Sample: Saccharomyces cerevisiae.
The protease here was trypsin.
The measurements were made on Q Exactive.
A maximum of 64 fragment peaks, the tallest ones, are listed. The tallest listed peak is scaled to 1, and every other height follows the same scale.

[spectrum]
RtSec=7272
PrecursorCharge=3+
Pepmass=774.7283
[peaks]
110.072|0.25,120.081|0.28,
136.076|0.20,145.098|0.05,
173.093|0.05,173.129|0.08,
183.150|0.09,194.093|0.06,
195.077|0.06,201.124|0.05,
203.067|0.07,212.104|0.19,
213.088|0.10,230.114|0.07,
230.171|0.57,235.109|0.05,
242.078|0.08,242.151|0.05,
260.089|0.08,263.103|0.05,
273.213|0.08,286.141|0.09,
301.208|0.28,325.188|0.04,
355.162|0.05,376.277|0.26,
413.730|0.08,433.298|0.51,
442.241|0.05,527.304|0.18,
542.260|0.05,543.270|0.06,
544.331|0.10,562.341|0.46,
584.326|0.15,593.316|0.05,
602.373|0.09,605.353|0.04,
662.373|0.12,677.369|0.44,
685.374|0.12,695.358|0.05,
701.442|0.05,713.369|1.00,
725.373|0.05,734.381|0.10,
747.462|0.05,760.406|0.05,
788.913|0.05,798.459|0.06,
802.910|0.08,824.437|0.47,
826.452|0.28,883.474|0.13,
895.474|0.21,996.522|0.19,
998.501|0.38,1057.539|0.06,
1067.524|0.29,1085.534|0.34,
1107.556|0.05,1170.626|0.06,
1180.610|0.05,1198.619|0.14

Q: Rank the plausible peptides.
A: [TMT6plex]-APEGELGDSLQTAFDEGK[TMT6plex] (firm)

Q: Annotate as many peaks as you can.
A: 713.369 [b5] | 230.171 [tag ion] | 433.298 [y2] | 824.437 [y5] | 562.341 [y3] | 677.369 [y4] | 998.501 [b8] | 1085.534 [b9] | 1067.524 [b9-H2O] | 826.452 [b6] | 120.081 [imm F] | 301.208 [b1] | 376.277 [y1] | 895.474 [y6] | 212.104 [int QT-H2O] | 996.522 [y7] | 527.304 [b3] | 584.326 [b4] | 1198.619 [b10] | 883.474 [b7] | 685.374 [a5] | 544.331 [y3-H2O] | 286.141 [int LGD] | 273.213 [a1] | 173.129 [int SL-CO] | 242.078 [int GDS-H2O] | 260.089 [int GDS] | 203.067 [int DS] | 230.114 [int QT] | 1170.626 [a10] | 798.459 [a6] | 1057.539 [a9] | 235.109 [int FD-CO] | 695.358 [b5-H2O] | 1107.556 [y8-NH3] | 263.103 [int FD] | 242.151 [int LQ] | 145.098 [int TA-CO] | 201.124 [int SL] | 1180.610 [b10-H2O] | 173.093 [int TA]

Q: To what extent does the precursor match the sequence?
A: The error is -7.0 ppm relative to the theoretical m/z of 774.7337.

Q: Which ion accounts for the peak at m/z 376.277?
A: m/z 376.277 is due to y1, that is, the last residue (K), charge 1+.

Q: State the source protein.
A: Eukaryotic translation initiation factor 5A-1 (HYP2, P23301), residues 115 to 132.